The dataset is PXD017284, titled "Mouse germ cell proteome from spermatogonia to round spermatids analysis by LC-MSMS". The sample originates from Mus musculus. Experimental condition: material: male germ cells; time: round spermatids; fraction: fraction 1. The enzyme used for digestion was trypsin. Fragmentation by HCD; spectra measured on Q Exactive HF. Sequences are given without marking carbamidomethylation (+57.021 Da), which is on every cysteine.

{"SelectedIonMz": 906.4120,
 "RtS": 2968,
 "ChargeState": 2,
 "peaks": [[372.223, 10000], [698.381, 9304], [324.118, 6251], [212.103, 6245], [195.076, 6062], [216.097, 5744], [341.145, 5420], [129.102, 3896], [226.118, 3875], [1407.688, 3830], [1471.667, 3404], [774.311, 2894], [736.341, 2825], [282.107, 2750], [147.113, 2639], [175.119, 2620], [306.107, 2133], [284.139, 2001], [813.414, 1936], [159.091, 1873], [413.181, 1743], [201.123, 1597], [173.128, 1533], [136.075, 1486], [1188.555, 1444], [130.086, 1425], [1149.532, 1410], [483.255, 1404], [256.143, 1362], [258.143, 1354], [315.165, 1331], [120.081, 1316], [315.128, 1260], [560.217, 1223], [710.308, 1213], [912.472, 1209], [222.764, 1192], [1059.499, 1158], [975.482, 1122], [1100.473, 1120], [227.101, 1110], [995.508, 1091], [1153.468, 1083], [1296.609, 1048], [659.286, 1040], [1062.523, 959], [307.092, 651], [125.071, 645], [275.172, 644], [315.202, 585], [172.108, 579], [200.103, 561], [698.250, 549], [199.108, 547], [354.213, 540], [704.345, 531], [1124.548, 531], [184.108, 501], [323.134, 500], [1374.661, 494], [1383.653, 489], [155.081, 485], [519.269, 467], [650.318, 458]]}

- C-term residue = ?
  It is lysine (K).

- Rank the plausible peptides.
  NPEPWEM[Oxidation]VDPTQPQK
Match probability: 0.99

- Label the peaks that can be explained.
  129.102 [y1-H2O], 130.086 [y1-NH3], 147.113 [y1], 159.091 [imm(W)], 184.108 [a2], 195.076 [b2-NH3], 199.108 [int(PT)], 212.103 [b2], 226.118 [int(QP)], 227.101 [int(PE)], 256.143 [int(PW-CO)], 258.143 [y2-NH3], 275.172 [y2], 284.139 [int(PW)], 323.134 [b3-H2O], 324.118 [b3-NH3], 341.145 [b3], 354.213 [y3-H2O], 372.223 [y3], 413.181 [int(EPW)], 483.255 [y4-NH3], 560.217 [int(PWEM[Oxidation])], 659.286 [int(PWEM[Oxidation]V)], 698.381 [y6], 704.345 [y12-CH4SO^2], 736.341 [y12^2], 774.311 [int(PWEM[Oxidation]VD)], 813.414 [y7], 912.472 [y8], 995.508 [y9-CH4SO], 1059.499 [y9], 1188.555 [y10], 1374.661 [y11], 1407.688 [y12-CH4SO], 1471.667 [y12]

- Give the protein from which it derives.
  Normal mucosa of esophagus-specific gene 1 protein (Nmes1, Q810Q5), residues 47 to 61.

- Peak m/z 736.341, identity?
  m/z 736.341 corresponds to y12^2, i.e. the last 12 residues (PWEMVDPTQPQK), charge 2+.

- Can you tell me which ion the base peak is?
  m/z 372.223 is due to y3, that is, the last 3 residues (PQK), charge 1+.